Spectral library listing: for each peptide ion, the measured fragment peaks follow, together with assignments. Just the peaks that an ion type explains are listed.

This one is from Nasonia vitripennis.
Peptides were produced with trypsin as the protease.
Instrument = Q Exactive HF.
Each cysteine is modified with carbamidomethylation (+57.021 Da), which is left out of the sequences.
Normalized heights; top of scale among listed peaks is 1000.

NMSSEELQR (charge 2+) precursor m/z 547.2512
84.045 / 61 imm(E-H2O)
86.097 / 244 imm(L/I)
87.056 / 26 a_1
101.071 / 52 imm(Q)
102.055 / 93 imm(E)
104.053 / 115 imm(M)
129.113 / 22 imm(R)
175.119 / 152 y_1
218.096 / 427 a_2
229.065 / 74 b_2-NH3
246.090 / 247 b_2
303.176 / 28 y_2
333.122 / 22 b_3
416.261 / 91 y_3
545.303 / 131 y_4
674.343 / 114 y_5
761.379 / 292 y_6
830.396 / 69 y_7-H2O
848.410 / 1000 y_7
How sure: 99%

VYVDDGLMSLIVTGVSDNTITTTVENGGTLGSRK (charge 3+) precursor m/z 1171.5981
263.138 / 1000 b_2
286.139 / 119 internal DGL
330.128 / 114 internal VDD
401.164 / 140 internal DDGL
447.265 / 141 y_4
631.267 / 194 b_6-H2O
734.364 / 132 a_7
744.349 / 126 b_7-H2O
762.361 / 228 b_7
775.443 / 293 y_8
874.954 / 120 y_17++
889.489 / 206 y_9
893.402 / 120 b_8
962.424 / 123 b_9-H2O
975.990 / 240 y_19++
1018.529 / 345 y_10
1025.509 / 146 y_20++
1045.516 / 123 y_21-NH3++
1054.031 / 431 y_21++
1075.516 / 143 b_10-H2O
1096.042 / 141 y_22-NH3++
1104.558 / 702 y_22++
1117.585 / 182 y_11
1145.572 / 141 y_23-NH3++
1154.102 / 645 y_23++
1201.619 / 157 y_12-NH3
1210.636 / 846 y_24++
1218.638 / 244 y_12
1267.176 / 333 y_25++
1302.664 / 132 y_13-NH3
1310.690 / 801 y_26++
1319.680 / 273 y_13
1367.692 / 142 y_27-NH3++
1376.227 / 607 y_27++
1420.730 / 601 y_14
1432.738 / 149 y_28++
1461.254 / 185 y_29++
1518.776 / 171 y_30++
1533.822 / 173 y_15
1567.773 / 129 y_31-NH3++
1576.282 / 293 y_31++
1625.809 / 190 y_32++
1748.920 / 249 y_17
1950.974 / 263 y_19
2307.167 / 128 y_23
How sure: 99%

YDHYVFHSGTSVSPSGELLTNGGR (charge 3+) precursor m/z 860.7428
185.091 / 53 internal SP
301.129 / 46 internal HY
371.153 / 57 internal PSGE
403.205 / 54 y_4
416.155 / 161 b_3
504.252 / 228 y_5
550.787 / 246 y_11++
579.216 / 78 b_4
594.302 / 107 y_12++
604.260 / 83 b_10++
617.337 / 235 y_6
638.771 / 246 b_11-H2O++
647.774 / 116 b_11++
678.289 / 98 b_5
688.306 / 142 b_12-H2O++
697.311 / 76 b_12++
730.420 / 202 y_7
731.822 / 193 b_13-H2O++
740.827 / 184 b_13++
825.354 / 76 b_6
878.425 / 36 y_18++
916.483 / 240 y_9
925.907 / 38 b_17++
926.407 / 53 b_17++ isotope
962.409 / 77 b_7
1003.513 / 273 y_10
1049.458 / 41 b_8
1082.551 / 50 y_11-H2O
1083.030 / 45 y_21++
1083.545 / 104 y_11-NH3
1100.568 / 1000 y_11
1169.586 / 50 y_12-H2O
1187.600 / 545 y_12
1276.529 / 43 b_11-H2O
1286.672 / 80 y_13
1373.696 / 68 y_14
1375.620 / 69 b_12-H2O
1393.599 / 60 b_12
1462.634 / 106 b_13-H2O
1480.652 / 106 b_13
1531.777 / 40 y_16
1618.801 / 37 y_17
How sure: 99%

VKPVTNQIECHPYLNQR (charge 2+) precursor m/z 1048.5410
175.119 / 140 y_1
412.220 / 32 internal PVTN
417.222 / 112 y_3
530.303 / 87 y_4
540.276 / 35 internal PVTNQ
653.364 / 51 internal PVTNQI
767.437 / 30 b_7
786.385 / 39 y_12++
790.419 / 662 y_6
836.899 / 121 y_13++
880.518 / 34 b_8
925.953 / 47 y_15-H2O++
926.448 / 196 y_15-NH3++
927.477 / 256 y_7
934.956 / 1000 y_15++
1039.538 / 95 p-H2O++
1040.023 / 181 p-NH3++
1087.514 / 207 y_8
1169.603 / 36 b_10
1216.551 / 257 y_9
1306.665 / 101 b_11
1307.666 / 117 b_11 isotope
1329.646 / 136 y_10
1457.697 / 115 y_11
1571.739 / 162 y_12
1672.789 / 178 y_13
1868.914 / 138 y_15
How sure: 99%

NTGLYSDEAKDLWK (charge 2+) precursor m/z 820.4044
129.102 / 858 y_1-H2O
130.086 / 300 y_1-NH3
136.075 / 679 imm(Y)
147.112 / 521 y_1
159.092 / 186 imm(W)
188.103 / 311 a_2
198.086 / 73 b_2-H2O
216.097 / 1000 b_2
255.108 / 201 b_3-H2O
273.118 / 678 b_3
333.190 / 194 y_2
358.207 / 202 a_4
386.203 / 309 b_4
446.276 / 146 y_3
561.299 / 204 y_4
712.854 / 227 y_12++
713.356 / 245 y_12++ isotope
760.442 / 81 y_6
763.372 / 157 y_13++
811.391 / 184 p-H2O++
889.469 / 220 y_7
1004.498 / 270 y_8
1091.535 / 678 y_9
1236.599 / 82 y_10-H2O
1254.599 / 771 y_10
1424.689 / 248 y_12
How sure: 99%